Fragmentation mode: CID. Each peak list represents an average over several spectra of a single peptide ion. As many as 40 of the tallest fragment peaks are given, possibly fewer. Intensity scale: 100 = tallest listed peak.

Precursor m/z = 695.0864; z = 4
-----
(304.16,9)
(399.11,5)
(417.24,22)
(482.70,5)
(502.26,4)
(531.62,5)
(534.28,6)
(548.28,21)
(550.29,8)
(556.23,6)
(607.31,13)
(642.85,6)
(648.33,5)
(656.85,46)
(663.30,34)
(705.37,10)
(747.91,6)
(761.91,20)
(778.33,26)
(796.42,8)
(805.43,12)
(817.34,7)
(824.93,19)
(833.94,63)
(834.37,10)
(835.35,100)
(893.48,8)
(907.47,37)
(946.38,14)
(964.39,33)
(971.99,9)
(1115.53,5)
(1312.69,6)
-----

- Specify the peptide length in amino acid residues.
  Residues: 24.

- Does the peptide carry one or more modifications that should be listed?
  Yes, the peptide is modified: acetylation on the N-terminus and deamidation on N20.

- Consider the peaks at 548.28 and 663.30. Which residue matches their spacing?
  Difference 115.02, in line with asparagine (N) with deamidation (residue mass 115.03).

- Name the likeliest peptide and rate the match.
  (ac)-VGYNPDKIHFVPISGFEGDN(deam)MIER
Estimated probability: 0.90
Next best: VGYNPDK(ac)IHFVPISGFEGDN(deam)MIER (confidence 0.10)
The peaks do not settle the modification site.

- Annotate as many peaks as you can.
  {"y2": 304.16, "y3": 417.24, "y8++": 482.70, "y4": 548.28, "y9++": 556.23, "b10++": 607.31, "b17+++": 648.33, "b11++": 656.85, "y5": 663.30, "b12++": 705.37, "b13++": 761.91, "y6": 778.33, "b14-H2O++": 796.42, "b14++": 805.43, "y7-H2O": 817.34, "b15-H2O++": 824.93, "b15++": 833.94, "y7": 835.35, "b16++": 907.47, "y8-H2O": 946.38, "y8": 964.39, "b17++": 971.99, "b20++": 1115.53, "b11": 1312.69}